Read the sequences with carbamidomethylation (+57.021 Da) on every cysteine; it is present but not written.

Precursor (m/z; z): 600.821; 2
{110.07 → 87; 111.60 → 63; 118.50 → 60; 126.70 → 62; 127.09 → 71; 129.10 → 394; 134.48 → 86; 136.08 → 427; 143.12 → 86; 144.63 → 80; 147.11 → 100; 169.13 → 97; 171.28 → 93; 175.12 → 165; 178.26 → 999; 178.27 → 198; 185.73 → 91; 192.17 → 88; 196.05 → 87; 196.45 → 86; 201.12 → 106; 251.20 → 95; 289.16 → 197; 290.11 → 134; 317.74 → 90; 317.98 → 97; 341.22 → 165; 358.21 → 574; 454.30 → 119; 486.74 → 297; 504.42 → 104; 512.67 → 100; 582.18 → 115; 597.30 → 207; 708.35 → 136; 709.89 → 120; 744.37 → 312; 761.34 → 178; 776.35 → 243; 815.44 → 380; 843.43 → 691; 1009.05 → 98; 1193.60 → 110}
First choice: RVEPDFVPNK, 90%
PTMs: none
Monoisotopic mass: 1199.6299 Da
Share of listed intensity explained: 33%
Backbone bonds with an ion: 4 of 9
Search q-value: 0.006
Precursor neutral mass: 1199.627 Da
Fragment matches:
{110.07 → 87 (n/a); 111.60 → 63 (n/a); 118.50 → 60 (n/a); 126.70 → 62 (n/a); 127.09 → 71 (n/a); 129.10 → 394 (y1-H2O); 134.48 → 86 (n/a); 136.08 → 427 (n/a); 143.12 → 86 (n/a); 144.63 → 80 (n/a); 147.11 → 100 (y1); 169.13 → 97 (n/a); 171.28 → 93 (n/a); 175.12 → 165 (n/a); 178.26 → 999 (n/a); 178.27 → 198 (n/a); 185.73 → 91 (n/a); 192.17 → 88 (n/a); 196.05 → 87 (n/a); 196.45 → 86 (n/a); 201.12 → 106 (n/a); 251.20 → 95 (n/a); 289.16 → 197 (n/a); 290.11 → 134 (n/a); 317.74 → 90 (n/a); 317.98 → 97 (n/a); 341.22 → 165 (n/a); 358.21 → 574 (y3); 454.30 → 119 (n/a); 486.74 → 297 (n/a); 504.42 → 104 (n/a); 512.67 → 100 (n/a); 582.18 → 115 (n/a); 597.30 → 207 (b5); 708.35 → 136 (n/a); 709.89 → 120 (n/a); 744.37 → 312 (b6); 761.34 → 178 (n/a); 776.35 → 243 (n/a); 815.44 → 380 (a7); 843.43 → 691 (b7); 1009.05 → 98 (n/a); 1193.60 → 110 (n/a)}

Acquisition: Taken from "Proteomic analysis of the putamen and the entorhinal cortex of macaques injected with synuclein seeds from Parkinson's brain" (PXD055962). The sample: organism: Papio (baboon). Proteins were subjected to digestion with trypsin. MS/MS on Orbitrap Fusion Lumos, fragmentation by HCD.